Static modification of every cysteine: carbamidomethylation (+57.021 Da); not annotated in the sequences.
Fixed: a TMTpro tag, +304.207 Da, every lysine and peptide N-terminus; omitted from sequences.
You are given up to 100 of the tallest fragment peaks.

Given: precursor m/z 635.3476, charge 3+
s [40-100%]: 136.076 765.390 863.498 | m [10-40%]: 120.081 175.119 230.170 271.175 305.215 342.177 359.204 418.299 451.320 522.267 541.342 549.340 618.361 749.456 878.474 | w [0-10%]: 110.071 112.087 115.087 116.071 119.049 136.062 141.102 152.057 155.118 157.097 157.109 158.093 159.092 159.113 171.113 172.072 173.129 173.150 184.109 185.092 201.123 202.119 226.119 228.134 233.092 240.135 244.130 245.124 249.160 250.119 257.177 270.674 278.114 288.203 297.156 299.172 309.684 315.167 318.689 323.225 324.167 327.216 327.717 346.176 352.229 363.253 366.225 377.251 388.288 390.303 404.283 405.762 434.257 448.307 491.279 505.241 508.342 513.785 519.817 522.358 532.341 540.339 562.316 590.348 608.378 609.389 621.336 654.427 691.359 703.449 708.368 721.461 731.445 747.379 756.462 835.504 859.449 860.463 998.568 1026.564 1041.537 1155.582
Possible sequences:
1. LMSINYLGSVYPSR | confident, 99%
Mass error: +0.6 ppm
Intensity explained: 69%
Bond coverage: 11 of 13
Protein match: 3-ketodihydrosphingosine reductase (KDSR, Q06136)
Residues: 141-154
Organism: Homo sapiens
Observed mass: 1903.021 Da
Order taken from the database: S3-I4, P12-S13
Annotated peaks: 112.087: immonium R-NH3, 136.076: immonium Y, 157.097: PS-CO internal, 157.109: y1-H2O, 158.093: y1-NH3, 171.113: LG internal, 173.129: SI-CO internal, 175.119: y1, 185.092: PS internal, 201.123: SI internal, 226.119: GSV-H2O internal, 228.134: IN internal, 244.130: GSV internal, 245.124: y2-NH3, 250.119: NY-CO internal, 278.114: NY internal, 297.156: SIN-H2O internal, 305.215: whole tag, 315.167: SIN internal, 342.177: y3-NH3, 346.176: y6-NH3++, 359.204: y3, 390.303: a1, 418.299: b1, 505.241: y4-NH3, 522.267: y4, 549.340: b2, 608.378: a3, 618.361: b3-H2O, 621.336: y5, 708.368: y6, 721.461: a4, 731.445: b4-H2O, 747.379: y7-H2O, 749.456: b4, 765.390: y7, 835.504: a5, 860.463: y8-H2O, 863.498: b5, 878.474: y8, 998.568: a6, 1026.564: b6, 1041.537: y9, 1155.582: y10

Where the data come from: Sampled organism(s): Homo sapiens. Digestion protease: trypsin. Peptides were fragmented with HCD and the spectra were recorded on Orbitrap Exploris 480.